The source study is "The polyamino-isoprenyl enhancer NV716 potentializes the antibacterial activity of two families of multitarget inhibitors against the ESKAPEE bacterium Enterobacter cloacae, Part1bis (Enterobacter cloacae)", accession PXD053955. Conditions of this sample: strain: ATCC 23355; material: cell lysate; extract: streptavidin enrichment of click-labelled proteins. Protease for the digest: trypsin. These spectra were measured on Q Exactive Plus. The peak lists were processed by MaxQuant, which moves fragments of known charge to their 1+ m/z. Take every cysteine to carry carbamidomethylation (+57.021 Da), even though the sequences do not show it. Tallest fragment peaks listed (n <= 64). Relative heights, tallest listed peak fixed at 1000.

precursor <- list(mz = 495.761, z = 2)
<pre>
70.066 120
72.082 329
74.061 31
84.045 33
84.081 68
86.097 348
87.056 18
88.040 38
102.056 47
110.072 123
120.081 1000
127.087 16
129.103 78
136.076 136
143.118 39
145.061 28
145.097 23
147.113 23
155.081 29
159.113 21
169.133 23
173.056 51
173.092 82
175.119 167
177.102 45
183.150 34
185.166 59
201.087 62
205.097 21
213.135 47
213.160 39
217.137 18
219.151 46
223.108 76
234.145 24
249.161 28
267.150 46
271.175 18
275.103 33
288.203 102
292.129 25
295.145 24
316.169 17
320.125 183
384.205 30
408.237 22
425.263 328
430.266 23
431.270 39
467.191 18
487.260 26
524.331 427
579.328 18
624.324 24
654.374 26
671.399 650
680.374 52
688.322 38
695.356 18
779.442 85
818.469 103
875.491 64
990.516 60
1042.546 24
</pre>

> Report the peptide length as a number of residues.
The peptide has 8 residues.

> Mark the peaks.
m/z 175.12: y_1 +R
m/z 288.20: y_2 +L
m/z 425.26: y_3 +H
m/z 524.33: y_4 +V
m/z 671.40: y_5 +F
m/z 818.47: y_6 +F
m/z 875.49: y_7 +G
m/z 173.06: b_2 +DG
m/z 320.13: b_3 +F
m/z 467.19: b_4 +F
m/z 271.18: y_2-17
m/z 408.24: y_3-17
m/z 654.37: y_5-17
m/z 88.04: a_1
m/z 145.06: a_2
m/z 292.13: a_3
m/z 990.52: prec
m/z 177.10: int GF-28
m/z 205.10: int GF
m/z 267.15: int FF-28
m/z 295.15: int FF
m/z 384.21: int FVH
m/z 72.08: Imm-V
m/z 86.10: Imm-L/I
m/z 110.07: Imm-H
m/z 120.08: Imm-F

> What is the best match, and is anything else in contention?
1. DGFFVHLR	99%

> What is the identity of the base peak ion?
m/z 120.081 = Imm-F; the immonium ion of phenylalanine.

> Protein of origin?
o-succinylbenzoate synthase (menC, A0A7H8UI30), residues 28 to 35.